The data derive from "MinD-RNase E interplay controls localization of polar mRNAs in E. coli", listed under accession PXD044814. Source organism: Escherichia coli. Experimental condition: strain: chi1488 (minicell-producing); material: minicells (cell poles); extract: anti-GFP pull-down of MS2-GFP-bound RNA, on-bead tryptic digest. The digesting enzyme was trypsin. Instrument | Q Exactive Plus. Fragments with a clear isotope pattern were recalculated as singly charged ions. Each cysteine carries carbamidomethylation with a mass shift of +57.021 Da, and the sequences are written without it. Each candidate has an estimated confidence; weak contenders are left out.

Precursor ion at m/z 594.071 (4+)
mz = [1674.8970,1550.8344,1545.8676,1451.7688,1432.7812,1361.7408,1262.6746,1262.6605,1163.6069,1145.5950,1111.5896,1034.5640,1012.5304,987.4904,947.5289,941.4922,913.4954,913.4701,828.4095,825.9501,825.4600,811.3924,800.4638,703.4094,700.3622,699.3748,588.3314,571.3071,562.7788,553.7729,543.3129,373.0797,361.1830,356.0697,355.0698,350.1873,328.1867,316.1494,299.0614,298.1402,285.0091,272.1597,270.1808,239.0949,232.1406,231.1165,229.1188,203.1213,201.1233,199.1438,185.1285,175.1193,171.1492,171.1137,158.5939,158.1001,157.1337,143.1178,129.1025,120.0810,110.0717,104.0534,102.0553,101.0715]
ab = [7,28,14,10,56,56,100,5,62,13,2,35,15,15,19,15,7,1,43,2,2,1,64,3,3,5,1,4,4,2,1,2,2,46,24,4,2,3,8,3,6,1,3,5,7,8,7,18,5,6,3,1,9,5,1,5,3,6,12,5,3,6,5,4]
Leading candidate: VKDDLQELAVVESFPTKIEGR [very strong, 99%]
Explained intensity: 73%
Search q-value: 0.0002
Species: Escherichia coli
Precursor neutral mass: 2372.255 Da
Labelled peaks: [(101.0715, "immonium Q"), (102.0553, "immonium E"), (120.0810, "immonium F"), (143.1178, "int AV-CO"), (157.1337, "int LA-CO"), (171.1137, "int AV"), (171.1492, "int VV-CO"), (175.1193, "y1"), (185.1285, "int LA"), (199.1438, "int VV"), (201.1233, "int DL-CO"), (229.1188, "int DL"), (232.1406, "y2"), (270.1808, "int AVV"), (298.1402, "int VES-H2O"), (316.1494, "int VES"), (328.1867, "int VVE"), (350.1873, "b6++"), (361.1830, "y3"), (543.3129, "a5"), (571.3071, "b5"), (703.4094, "y6"), (800.4638, "y7"), (828.4095, "b7"), (913.4954, "a8"), (941.4922, "b8"), (947.5289, "y8"), (1012.5304, "b9"), (1034.5640, "y9"), (1111.5896, "b10"), (1145.5950, "y10-H2O"), (1163.6069, "y10"), (1262.6746, "y11"), (1361.7408, "y12"), (1432.7812, "y13"), (1545.8676, "y14"), (1674.8970, "y15")]